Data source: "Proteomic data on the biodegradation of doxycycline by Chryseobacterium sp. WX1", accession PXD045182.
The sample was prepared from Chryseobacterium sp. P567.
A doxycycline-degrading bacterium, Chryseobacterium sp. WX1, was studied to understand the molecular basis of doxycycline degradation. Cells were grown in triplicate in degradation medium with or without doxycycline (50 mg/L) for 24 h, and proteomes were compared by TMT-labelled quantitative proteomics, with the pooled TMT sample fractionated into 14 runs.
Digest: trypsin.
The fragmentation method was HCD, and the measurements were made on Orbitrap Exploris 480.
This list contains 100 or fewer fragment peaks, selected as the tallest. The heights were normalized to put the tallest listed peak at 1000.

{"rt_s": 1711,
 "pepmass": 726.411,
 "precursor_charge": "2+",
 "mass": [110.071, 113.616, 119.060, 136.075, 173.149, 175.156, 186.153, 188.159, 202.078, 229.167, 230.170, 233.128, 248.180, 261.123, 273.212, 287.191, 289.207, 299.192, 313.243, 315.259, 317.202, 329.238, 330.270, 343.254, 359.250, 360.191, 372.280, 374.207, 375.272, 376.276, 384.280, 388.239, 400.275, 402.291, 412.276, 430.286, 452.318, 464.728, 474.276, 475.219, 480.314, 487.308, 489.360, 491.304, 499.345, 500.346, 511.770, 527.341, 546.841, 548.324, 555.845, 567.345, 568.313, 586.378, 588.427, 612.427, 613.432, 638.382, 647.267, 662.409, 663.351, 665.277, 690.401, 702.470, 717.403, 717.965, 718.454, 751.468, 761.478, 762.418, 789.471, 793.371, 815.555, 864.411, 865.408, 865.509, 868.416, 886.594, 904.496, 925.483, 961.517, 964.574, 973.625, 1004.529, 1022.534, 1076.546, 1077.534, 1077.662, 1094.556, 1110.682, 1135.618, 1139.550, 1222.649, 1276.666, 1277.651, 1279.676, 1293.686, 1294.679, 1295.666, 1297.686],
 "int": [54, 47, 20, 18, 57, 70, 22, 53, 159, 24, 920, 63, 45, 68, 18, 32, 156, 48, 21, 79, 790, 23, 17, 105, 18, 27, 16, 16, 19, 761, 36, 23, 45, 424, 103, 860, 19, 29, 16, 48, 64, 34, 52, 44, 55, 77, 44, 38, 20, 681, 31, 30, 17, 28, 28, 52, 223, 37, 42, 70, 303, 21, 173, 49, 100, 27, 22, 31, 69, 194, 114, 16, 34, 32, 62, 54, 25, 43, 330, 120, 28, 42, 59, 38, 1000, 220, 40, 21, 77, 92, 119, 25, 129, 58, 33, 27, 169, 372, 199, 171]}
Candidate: [TMT6plex]-SLPYVDGDK[TMT6plex]
Certainty: 99%
Elemental formula: C60[13C]8H108N12[15N]2O20 | Intensity explained: 69% | Backbone bonds with an ion: 8 of 8 | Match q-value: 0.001 | Source protein: S9 family peptidase (EU348_13910, A0A411DPE0) | Residues: 566-574
Peak identities: {"376.276": "y1", "491.304": "y2", "548.324": "y3", "663.351": "y4", "762.418": "y5", "925.483": "y6", "1022.534": "y7", "511.770": "y7(2+)", "1135.618": "y8", "568.313": "y8(2+)", "317.202": "b1", "430.286": "b2", "527.341": "b3", "690.401": "b4", "789.471": "b5", "904.496": "b6", "961.517": "b7", "1076.546": "b8", "359.250": "y1-NH3", "474.276": "y2-NH3", "1004.529": "y7-H2O", "412.276": "b2-H2O", "289.207": "a1", "402.291": "a2", "499.345": "a3", "662.409": "a4", "761.478": "a5", "717.403": "prec-H2O(2+)", "233.128": "internal-PY-CO", "261.123": "internal-PY", "360.191": "internal-PYV", "374.207": "internal-LPY", "475.219": "internal-PYVD", "647.267": "internal-PYVDGD", "136.075": "imm Y", "230.170": "intact tag"}